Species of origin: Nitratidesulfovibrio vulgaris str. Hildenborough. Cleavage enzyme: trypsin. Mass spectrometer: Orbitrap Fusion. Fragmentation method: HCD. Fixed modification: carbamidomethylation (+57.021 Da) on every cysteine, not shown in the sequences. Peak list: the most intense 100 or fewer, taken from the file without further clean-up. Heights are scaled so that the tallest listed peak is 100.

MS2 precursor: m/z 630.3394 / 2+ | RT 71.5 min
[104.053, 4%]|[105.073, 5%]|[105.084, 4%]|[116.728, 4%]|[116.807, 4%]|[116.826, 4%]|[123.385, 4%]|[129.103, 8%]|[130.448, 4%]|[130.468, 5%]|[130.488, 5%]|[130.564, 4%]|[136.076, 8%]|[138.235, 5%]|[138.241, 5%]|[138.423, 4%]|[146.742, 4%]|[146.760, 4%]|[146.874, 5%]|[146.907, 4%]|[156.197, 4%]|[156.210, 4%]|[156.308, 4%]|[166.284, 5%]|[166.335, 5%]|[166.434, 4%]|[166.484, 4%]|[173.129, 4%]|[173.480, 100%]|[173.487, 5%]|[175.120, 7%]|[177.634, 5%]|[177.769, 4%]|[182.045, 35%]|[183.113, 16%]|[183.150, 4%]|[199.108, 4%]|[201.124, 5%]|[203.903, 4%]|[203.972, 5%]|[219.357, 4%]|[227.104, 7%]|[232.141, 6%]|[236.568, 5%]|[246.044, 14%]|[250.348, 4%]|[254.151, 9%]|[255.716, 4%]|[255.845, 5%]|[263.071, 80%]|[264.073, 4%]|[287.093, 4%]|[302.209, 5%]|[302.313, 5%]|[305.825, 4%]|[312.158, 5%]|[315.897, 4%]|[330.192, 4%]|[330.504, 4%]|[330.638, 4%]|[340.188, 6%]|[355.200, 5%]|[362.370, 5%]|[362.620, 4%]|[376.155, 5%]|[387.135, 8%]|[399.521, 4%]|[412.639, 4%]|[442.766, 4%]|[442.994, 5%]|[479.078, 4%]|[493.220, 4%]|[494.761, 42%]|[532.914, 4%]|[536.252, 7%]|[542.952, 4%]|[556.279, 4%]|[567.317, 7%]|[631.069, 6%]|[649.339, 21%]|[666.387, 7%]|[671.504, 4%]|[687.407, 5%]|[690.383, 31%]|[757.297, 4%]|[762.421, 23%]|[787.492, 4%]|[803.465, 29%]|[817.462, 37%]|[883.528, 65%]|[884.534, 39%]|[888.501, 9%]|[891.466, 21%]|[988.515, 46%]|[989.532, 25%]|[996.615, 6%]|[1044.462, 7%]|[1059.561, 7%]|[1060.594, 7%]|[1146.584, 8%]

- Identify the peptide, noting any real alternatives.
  {"LSAPELLETMR": "99%"}

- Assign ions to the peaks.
  104.053 Imm-M, 173.129 a2, 175.120 y1, 183.113 b2-H2O, 201.124 b2, 254.151 b3-H2O, 340.188 internal-PEL, 494.761 y8(2+), 536.252 y4, 649.339 y5, 762.421 y6, 891.466 y7, 988.515 y8, 1059.561 y9, 1146.584 y10
Another precursor seems to contribute: DM(ox)LPVLEQVAK (2+, m/z 629.84): 263.071 b2, 376.155 b3, 687.407 y6, 883.528 y8, 996.615 y9